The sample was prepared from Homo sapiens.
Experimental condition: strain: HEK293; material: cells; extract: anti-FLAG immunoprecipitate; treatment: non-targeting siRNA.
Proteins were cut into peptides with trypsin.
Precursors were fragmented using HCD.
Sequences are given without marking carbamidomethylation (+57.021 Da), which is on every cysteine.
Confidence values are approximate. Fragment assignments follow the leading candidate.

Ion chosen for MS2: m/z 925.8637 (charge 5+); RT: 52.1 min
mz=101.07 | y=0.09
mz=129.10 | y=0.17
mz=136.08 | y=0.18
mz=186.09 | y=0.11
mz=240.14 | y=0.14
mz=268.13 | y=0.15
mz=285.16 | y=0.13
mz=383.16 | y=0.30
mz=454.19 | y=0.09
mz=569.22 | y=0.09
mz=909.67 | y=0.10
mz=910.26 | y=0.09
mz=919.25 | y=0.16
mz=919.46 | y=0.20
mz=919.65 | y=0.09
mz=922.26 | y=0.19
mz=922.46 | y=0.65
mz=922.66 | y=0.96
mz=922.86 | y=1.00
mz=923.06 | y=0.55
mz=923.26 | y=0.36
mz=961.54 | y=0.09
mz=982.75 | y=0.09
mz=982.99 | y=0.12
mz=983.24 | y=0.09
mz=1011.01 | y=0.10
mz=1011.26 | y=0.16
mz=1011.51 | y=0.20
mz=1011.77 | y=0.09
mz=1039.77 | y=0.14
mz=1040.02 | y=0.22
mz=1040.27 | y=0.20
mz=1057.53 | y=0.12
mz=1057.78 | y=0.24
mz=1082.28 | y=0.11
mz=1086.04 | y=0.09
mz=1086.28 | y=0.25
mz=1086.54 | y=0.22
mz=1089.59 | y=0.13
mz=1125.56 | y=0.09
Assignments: parent-NH3^5 M+2 at 922.86, parent-NH3^5 M+1 at 922.66, parent-NH3^5 at 922.46, parent-NH3^5 M+3 at 923.06, b4-NH3 at 383.16, parent-H2O^5 at 922.26, imm. Y at 136.08, y1-H2O at 129.10, b3-NH3 at 268.13, b3 at 285.16, y9 at 1089.59, b2 at 186.09, b6-NH3 at 569.22, y8 at 961.54, a1 at 101.07, b5-NH3 at 454.19
Matches:
1. QGVDADINGLRQVLDNLTMEKSDLEM(ox)QYETLQEELMALKK - 0.30
2. QGVDADINGLRQVLDNLTM(ox)EKSDLEMQYETLQEELMALKK - 0.30
Observed mass: 4624.282 Da